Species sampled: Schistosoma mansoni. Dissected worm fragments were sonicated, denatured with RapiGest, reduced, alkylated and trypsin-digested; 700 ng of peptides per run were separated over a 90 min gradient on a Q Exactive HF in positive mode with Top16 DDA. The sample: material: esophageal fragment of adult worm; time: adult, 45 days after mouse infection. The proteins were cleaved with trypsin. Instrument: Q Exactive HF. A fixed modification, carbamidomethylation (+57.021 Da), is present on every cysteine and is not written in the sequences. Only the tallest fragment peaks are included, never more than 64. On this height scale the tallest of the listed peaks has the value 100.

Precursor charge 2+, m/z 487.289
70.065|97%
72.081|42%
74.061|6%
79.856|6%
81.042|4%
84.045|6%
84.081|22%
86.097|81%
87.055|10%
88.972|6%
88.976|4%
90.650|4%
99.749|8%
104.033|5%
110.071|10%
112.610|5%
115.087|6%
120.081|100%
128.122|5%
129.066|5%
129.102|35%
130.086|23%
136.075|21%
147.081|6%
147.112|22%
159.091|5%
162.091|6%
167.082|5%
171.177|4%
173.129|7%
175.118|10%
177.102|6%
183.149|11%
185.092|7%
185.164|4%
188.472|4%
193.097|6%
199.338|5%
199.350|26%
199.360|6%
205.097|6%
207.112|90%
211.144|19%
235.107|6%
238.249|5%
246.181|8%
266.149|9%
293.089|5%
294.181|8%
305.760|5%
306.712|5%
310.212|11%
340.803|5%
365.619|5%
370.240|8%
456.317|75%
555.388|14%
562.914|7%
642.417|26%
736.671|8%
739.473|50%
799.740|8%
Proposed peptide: SFPSVPLVK, near certain, 99%
Modified residues: none
Molecular formula: C47H76N10O12
Cleavages seen: 6 of 8
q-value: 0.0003
Precursor neutral mass: 972.563 Da
Stretches of unproven order: S1-F2, P6-L7
What each peak is:
- 120.081: imm F
- 70.065: imm P
- 207.112: a2
- 86.097: imm L/I
- 456.317: y4
- 739.473: y7
- 72.081: imm V
- 129.102: y1-18
- 642.417: y6
- 130.086: y1-17
- 84.081: imm K-17
- 147.112: y1
- 211.144: int PL
- 555.388: y5
- 183.149: int PL-28
- 310.212: int VPL
- 370.240: y7^2
- 246.181: y2
- 185.092: int PS
- 235.107: b2
- 167.082: int PS-18